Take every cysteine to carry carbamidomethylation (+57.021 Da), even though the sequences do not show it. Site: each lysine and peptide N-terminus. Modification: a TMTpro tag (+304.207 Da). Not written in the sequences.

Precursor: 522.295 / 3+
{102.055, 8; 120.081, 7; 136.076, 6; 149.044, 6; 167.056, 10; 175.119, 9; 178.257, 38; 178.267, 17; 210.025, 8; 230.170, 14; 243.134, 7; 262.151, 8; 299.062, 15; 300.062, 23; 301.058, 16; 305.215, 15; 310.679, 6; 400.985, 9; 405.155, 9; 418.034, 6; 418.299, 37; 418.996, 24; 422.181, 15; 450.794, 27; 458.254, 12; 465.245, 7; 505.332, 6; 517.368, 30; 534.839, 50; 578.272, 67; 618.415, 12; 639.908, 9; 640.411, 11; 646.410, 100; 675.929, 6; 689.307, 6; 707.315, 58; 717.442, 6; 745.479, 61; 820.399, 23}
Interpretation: LVEVLEGVCSR [0.99]
Monoisotopic mass: 1563.8615 Da
Matched intensity: 58%
Bonds covered: 9 of 10
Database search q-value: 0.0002
Protein match: Protein disulfide isomerase Creld1 (Creld1, Q91XD7)
Precursor neutral mass: 1563.863 Da
Stretches of unproven order: G7-V8
Fragment matches:
mz,ion
175.119,y1
262.151,y2
422.181,y3
578.272,y5
707.315,y6
820.399,y7
418.299,b1
517.368,b2
646.410,b3
745.479,b4
405.155,y3-NH3
689.307,y6-H2O
618.415,a3
243.134,internal-LE
102.055,E immonium
305.215,whole tag

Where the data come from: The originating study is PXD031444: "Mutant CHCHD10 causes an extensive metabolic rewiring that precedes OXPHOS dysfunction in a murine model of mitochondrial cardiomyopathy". The analysed material came from Mus musculus. Experimental condition: material: heart. Proteins were proteolysed with trypsin. Recorded with HCD fragmentation (instrument: Orbitrap Fusion Lumos).